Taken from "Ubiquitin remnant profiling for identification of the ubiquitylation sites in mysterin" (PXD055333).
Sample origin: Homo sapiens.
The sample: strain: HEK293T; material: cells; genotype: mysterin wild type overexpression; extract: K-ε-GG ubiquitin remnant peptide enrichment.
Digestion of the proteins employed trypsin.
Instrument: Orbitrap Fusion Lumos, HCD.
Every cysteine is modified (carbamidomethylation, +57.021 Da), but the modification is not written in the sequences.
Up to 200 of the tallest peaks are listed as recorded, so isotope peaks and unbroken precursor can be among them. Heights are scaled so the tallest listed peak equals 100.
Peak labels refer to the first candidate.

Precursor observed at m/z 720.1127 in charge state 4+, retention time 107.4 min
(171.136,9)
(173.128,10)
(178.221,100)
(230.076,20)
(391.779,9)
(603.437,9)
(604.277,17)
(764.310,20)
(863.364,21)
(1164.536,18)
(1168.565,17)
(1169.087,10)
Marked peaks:
m/z 604.277: y5
m/z 764.310: y6
m/z 863.364: y7
m/z 1164.536: y10
m/z 230.076: b2
Potential peptides:
* NDSIIVDIFHGLFK[+114.0429]STLVCPECAK, 60%
Measured neutral mass: 2876.422 Da